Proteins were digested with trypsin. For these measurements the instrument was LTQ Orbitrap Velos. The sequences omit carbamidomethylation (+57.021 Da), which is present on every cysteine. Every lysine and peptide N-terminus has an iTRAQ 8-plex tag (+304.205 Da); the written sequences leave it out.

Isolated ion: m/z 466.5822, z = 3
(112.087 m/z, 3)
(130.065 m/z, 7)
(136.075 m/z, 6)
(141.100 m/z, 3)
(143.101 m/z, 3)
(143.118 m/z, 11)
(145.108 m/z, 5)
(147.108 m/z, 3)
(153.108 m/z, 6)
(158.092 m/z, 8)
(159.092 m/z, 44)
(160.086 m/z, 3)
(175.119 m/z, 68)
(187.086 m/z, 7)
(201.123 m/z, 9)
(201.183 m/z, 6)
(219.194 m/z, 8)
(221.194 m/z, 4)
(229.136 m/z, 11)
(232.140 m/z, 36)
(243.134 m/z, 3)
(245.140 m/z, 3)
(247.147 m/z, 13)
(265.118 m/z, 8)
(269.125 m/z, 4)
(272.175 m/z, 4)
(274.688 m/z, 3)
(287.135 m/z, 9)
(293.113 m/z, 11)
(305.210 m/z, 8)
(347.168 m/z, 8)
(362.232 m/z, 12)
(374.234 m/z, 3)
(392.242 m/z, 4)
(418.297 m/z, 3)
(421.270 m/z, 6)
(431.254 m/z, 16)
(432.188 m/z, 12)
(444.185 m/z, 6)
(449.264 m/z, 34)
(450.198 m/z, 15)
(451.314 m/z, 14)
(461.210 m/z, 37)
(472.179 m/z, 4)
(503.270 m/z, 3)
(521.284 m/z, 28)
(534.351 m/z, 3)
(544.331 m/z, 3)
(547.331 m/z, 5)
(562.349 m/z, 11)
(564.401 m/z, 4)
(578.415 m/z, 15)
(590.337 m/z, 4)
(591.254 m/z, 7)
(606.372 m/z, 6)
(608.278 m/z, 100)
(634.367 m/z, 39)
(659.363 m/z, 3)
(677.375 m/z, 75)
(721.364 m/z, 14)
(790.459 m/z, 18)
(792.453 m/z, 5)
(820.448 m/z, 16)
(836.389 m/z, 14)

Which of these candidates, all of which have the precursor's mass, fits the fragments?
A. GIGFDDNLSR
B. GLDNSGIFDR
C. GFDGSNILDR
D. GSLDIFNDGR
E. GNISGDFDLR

GSLDIFNDGR, listed as D.

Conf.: confident, 99%
Peak identities: immonium R-NH3 = 112.087 | y_1-NH3+ = 158.092 | y_1+ = 175.119 | int(SL) = 201.123 | y_2+ = 232.140 | intact tag = 305.210 | y_3+ = 347.168 | b_1+ = 362.232 | a_2+ = 421.270 | b_2-H2O+ = 431.254 | y_4-NH3+ = 444.185 | b_2+ = 449.264 | y_4+ = 461.210 | a_3+ = 534.351 | b_3+ = 562.349 | y_5-NH3+ = 591.254 | y_5+ = 608.278 | b_4-H2O+ = 659.363 | b_4+ = 677.375 | y_6+ = 721.364 | b_5+ = 790.459 | y_7+ = 836.389